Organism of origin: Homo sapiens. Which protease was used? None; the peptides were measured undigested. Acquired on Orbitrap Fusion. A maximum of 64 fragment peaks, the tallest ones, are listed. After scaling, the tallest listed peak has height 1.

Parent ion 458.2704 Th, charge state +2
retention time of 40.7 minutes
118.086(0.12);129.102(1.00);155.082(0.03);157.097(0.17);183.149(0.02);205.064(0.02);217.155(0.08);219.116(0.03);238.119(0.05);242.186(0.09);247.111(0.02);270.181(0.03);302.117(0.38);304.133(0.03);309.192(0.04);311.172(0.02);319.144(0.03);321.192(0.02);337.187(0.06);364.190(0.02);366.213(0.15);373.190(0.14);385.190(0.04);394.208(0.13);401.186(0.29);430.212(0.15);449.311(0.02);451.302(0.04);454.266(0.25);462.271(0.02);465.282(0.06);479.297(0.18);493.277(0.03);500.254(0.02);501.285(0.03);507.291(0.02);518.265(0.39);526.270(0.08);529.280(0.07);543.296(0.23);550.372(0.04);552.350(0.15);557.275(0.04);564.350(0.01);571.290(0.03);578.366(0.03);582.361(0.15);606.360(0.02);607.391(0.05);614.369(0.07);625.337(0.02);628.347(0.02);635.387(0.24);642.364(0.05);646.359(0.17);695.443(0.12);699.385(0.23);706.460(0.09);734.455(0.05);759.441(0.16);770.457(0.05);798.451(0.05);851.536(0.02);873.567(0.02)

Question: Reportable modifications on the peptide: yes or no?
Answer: Affirmative: oxidation on M7.

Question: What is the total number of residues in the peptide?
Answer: It has 9 residues.

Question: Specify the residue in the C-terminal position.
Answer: Valine, symbol V.

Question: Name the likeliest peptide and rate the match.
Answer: {"GVLKPGM(+15.99)VV": "99%"}

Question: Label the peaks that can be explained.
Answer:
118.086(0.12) y1;129.102(1.00) a2;155.082(0.03) internal PG;157.097(0.17) b2;183.149(0.02) ?;205.064(0.02) internal GM(+15.99);217.155(0.08) y2;219.116(0.03) internal M(+15.99)V-CO;238.119(0.05) ?;242.186(0.09) a3;247.111(0.02) internal M(+15.99)V;270.181(0.03) b3;302.117(0.38) internal PGM(+15.99);304.133(0.03) internal GM(+15.99)V;309.192(0.04) ?;311.172(0.02) ?;319.144(0.03) ?;321.192(0.02) ?;337.187(0.06) ?;364.190(0.02) y3;366.213(0.15) ?;373.190(0.14) ?;385.190(0.04) ?;394.208(0.13) ?;401.186(0.29) internal PGM(+15.99)V;430.212(0.15) internal KPGM(+15.99);449.311(0.02) ?;451.302(0.04) ?;454.266(0.25) y5-CH4SO;462.271(0.02) ?;465.282(0.06) ?;479.297(0.18) ?;493.277(0.03) ?;500.254(0.02) ?;501.285(0.03) ?;507.291(0.02) ?;518.265(0.39) y5;526.270(0.08) ?;529.280(0.07) ?;543.296(0.23) ?;550.372(0.04) ?;552.350(0.15) b6;557.275(0.04) ?;564.350(0.01) ?;571.290(0.03) ?;578.366(0.03) ?;582.361(0.15) y6-CH4SO;606.360(0.02) ?;607.391(0.05) ?;614.369(0.07) ?;625.337(0.02) ?;628.347(0.02) ?;635.387(0.24) b7-CH4SO;642.364(0.05) ?;646.359(0.17) y6;695.443(0.12) y7-CH4SO;699.385(0.23) b7;706.460(0.09) ?;734.455(0.05) b8-CH4SO;759.441(0.16) y7;770.457(0.05) a8;798.451(0.05) b8;851.536(0.02) ?;873.567(0.02) ?